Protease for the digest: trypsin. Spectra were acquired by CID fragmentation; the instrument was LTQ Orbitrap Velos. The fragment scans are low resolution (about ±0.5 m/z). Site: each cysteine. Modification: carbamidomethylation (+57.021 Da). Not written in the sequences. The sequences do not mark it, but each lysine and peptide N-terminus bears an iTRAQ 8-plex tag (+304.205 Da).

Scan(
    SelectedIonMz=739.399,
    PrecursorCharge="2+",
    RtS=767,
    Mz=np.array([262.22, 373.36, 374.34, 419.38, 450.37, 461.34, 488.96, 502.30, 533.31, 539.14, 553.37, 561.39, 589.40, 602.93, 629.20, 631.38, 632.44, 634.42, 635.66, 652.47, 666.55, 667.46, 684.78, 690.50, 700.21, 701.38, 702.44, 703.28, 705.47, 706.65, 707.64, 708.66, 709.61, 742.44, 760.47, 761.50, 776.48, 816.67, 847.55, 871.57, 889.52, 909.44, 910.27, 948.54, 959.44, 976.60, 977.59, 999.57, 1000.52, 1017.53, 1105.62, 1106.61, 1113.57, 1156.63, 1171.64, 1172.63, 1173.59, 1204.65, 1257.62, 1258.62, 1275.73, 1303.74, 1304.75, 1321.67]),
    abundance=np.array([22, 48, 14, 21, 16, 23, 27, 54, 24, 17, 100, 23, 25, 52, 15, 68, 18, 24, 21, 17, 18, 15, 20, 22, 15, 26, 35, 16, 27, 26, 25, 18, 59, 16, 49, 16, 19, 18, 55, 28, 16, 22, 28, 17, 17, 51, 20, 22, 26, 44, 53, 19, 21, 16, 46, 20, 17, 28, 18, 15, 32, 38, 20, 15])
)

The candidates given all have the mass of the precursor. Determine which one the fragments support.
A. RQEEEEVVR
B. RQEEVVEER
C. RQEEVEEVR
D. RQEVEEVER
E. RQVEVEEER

Selected: A, RQEEEEVVR.

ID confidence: confident
Peak labels: 373.36 -> y3 +VVR, 502.30 -> y4 +E, 631.38 -> y5 +E, 760.47 -> y6 +E, 889.52 -> y7 +E, 1017.53 -> y8 +Q, 461.34 -> b1 +R, 589.40 -> b2 +Q, 847.55 -> b4 +EE, 976.60 -> b5 +E, 488.96 -> b5^2, 1105.62 -> b6 +E, 553.37 -> b6^2, 1204.65 -> b7 +V, 602.93 -> b7^2, 1303.74 -> b8 +V, 742.44 -> y6-H2O, 999.57 -> y8-H2O, 1000.52 -> y8-NH3, 701.38 -> b3-NH3, 959.44 -> b5-NH3, 561.39 -> a2, 690.50 -> a3, 948.54 -> a5, 374.34 -> y3 13C, 632.44 -> y5 13C, 761.50 -> y6 13C, 977.59 -> b5 13C, 1106.61 -> b6 13C, 1304.75 -> b8 13C